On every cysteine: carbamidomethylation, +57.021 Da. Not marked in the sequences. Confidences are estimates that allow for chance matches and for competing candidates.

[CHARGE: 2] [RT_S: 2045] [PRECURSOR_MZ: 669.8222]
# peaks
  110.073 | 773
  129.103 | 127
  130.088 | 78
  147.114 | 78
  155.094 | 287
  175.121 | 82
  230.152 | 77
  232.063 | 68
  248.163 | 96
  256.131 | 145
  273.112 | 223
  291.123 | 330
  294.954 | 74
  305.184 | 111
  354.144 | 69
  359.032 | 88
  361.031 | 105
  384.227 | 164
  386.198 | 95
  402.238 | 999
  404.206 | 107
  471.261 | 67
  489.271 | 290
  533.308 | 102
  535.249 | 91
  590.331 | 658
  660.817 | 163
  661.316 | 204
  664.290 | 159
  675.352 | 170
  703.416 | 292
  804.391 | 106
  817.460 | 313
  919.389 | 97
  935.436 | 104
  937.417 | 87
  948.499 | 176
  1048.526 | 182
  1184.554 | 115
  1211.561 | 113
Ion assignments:
110.07 → immonium H
129.10 → y1-H2O
130.09 → y1-NH3
147.11 → y1
230.15 → y2-H2O
248.16 → y2
256.13 → int(PGT)
273.11 → b2-H2O
291.12 → b2
305.18 → y3
384.23 → y4-H2O
386.20 → b3-H2O
402.24 → y4
404.21 → b3
471.26 → y5-H2O
489.27 → y5
535.25 → b4
660.82 → precursor-H2O^2+
661.32 → precursor-H2O^2+ isotope
664.29 → b5
675.35 → y6
804.39 → y7
919.39 → b7-H2O
935.44 → y8
1048.53 → y9
1184.55 → y10-NH3
Interpretation: HH[Oxidation]LMEWSPGTK
How sure: toss-up
Next best: H[Oxidation]HLMEWSPGTK - toss-up
Positional isomers that this scan does not fully resolve.
Protein's organism: Homo sapiens
Neutral mass: 1337.630 Da

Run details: The specimen is from Homo sapiens. Enzymatic digestion was performed using trypsin. The experiment used HCD for fragmentation.